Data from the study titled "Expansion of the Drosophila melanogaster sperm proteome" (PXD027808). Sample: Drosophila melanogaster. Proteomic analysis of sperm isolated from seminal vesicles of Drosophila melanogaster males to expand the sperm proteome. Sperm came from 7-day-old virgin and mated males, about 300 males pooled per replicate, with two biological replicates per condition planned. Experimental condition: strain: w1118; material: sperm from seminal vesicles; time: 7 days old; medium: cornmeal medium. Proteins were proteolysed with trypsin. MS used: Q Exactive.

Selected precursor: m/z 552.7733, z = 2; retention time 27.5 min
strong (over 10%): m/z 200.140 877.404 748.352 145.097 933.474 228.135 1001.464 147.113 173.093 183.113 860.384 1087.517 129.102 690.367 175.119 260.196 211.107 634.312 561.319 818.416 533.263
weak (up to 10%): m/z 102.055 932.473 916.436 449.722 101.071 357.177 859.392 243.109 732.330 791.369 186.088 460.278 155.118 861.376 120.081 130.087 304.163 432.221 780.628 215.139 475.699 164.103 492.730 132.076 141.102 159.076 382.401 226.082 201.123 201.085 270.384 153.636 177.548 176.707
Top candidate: NLENTTQER (highly likely, 90%)
Formula: C43H73N15O19
Calculated monoisotopic mass: 1103.5207 Da
Precursor error: +10.3 ppm
Share of listed intensity explained: 49%
Backbone bonds with an ion: 7 of 8
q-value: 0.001
Source protein: Occludin-Related Y (ORY, Q5LJN3)
Protein positions: 528-536
Observed mass: 1103.532 Da
Residues whose order the peaks leave open: N1-L2
Annotated peaks: y1 +R at 175.119; y2 +E at 304.163; y3 +Q at 432.221; y4 +T at 533.263; y5 +T at 634.312; y6 +N at 748.352; y7 +E at 877.404; b2 +NL at 228.135; b3 +E at 357.177; y7-H2O at 859.392; y7-NH3 at 860.384; b2-NH3 at 211.107; a2 at 200.140; immonium Q at 101.071; immonium E at 102.055